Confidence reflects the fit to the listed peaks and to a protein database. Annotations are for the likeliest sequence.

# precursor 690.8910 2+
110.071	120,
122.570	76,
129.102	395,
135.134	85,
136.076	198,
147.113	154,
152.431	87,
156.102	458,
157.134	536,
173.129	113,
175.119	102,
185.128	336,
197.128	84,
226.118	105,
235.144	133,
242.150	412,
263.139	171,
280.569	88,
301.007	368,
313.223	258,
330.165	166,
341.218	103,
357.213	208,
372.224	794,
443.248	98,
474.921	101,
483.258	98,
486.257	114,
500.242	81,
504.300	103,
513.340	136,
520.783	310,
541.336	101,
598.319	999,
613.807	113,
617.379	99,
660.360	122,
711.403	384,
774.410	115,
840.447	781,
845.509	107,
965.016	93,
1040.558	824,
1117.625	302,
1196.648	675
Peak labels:
y1 +K 147.113
y3 +PQ 372.224
y5 +PE 598.319
y6 +L 711.403
y7 +E 840.447
y8 +K(lac) 1040.558
y8(2+) 520.783
y10 +GV 1196.648
b2 +AL 185.128
b3 +G 242.150
b4 +V 341.218
b5 +K(lac) 541.336
y1-H2O 129.102
y4-H2O 483.258
a2 157.134
a4 313.223
a5 513.340
internal PQ 226.118
internal K(lac)E 330.165
internal GVK(lac) 357.213
internal K(lac)EL 443.248
internal GVK(lac)E 486.257
Top hit: ALGVK(lac)ELPEPQK, fairly high
Intensity explained: 71%; Stretches of unproven order: A1-L2, P8-E9, P10-Q11

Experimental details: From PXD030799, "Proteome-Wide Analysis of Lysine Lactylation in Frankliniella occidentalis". Taxon: Frankliniella sp. BIOUG14947-G11. The sample: material: whole insect; extract: anti-lactyllysine immunoaffinity enrichment. Enzyme: trypsin. Note that the data were acquired on Q Exactive HF with HCD fragmentation.